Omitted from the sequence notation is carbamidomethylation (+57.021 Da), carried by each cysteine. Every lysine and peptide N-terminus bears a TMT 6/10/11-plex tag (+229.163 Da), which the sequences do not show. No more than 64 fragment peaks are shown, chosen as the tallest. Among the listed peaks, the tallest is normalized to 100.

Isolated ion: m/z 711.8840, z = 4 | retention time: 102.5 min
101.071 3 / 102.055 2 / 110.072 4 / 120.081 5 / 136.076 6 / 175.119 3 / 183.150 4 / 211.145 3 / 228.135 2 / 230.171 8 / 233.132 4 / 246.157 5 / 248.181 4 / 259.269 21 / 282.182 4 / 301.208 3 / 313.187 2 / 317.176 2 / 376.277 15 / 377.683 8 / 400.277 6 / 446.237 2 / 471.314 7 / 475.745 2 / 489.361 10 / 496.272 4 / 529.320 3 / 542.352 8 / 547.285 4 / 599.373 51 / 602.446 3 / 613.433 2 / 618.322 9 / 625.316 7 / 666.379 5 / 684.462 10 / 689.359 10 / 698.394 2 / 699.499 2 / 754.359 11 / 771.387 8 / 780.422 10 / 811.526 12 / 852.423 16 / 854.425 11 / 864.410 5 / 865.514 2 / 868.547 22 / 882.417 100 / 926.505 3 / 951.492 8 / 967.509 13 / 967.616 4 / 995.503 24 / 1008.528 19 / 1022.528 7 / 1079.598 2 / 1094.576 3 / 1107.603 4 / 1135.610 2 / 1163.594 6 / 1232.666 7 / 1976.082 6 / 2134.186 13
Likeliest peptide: AVAAGIVGVQVDGMDPLAVYAATAEAR (99%)
Elemental formula: C122[13C]4H207N32[15N]O39S; Calculated monoisotopic mass: 2843.5054 Da; Cleavages seen: 19 of 26; Protein: Pyruvate dehydrogenase E1 component subunit alpha (pdhA, P21881); Location: 226-252; Measured neutral mass: 2843.507 Da
Ion assignments: 599.373 (b5), 868.547 (b8), 852.423 (y8), 811.526 (b7), 689.359 (y7), 618.322 (y6), 230.171 (whole tag), 951.492 (y9), 542.352 (b4), 1232.666 (y12), 1022.528 (y10), 471.314 (b3), 136.076 (immonium Y), 1976.082 (b19-NH3), 400.277 (b2), 246.157 (y2), 282.182 (internal-PLA), 967.616 (b9), 547.285 (y5), 301.208 (b1), 101.071 (immonium Q), 175.119 (y1), 446.237 (y4), 313.187 (internal-AAGI), 1135.610 (y11), 102.055 (immonium E)

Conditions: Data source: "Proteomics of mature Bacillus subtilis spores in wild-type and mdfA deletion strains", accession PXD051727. The sample is from Bacillus subtilis PY79. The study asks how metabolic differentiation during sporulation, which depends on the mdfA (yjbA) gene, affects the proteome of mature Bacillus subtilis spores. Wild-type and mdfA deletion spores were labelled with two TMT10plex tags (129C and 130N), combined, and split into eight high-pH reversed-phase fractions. Digestion protease: trypsin. Recorded on Orbitrap Fusion.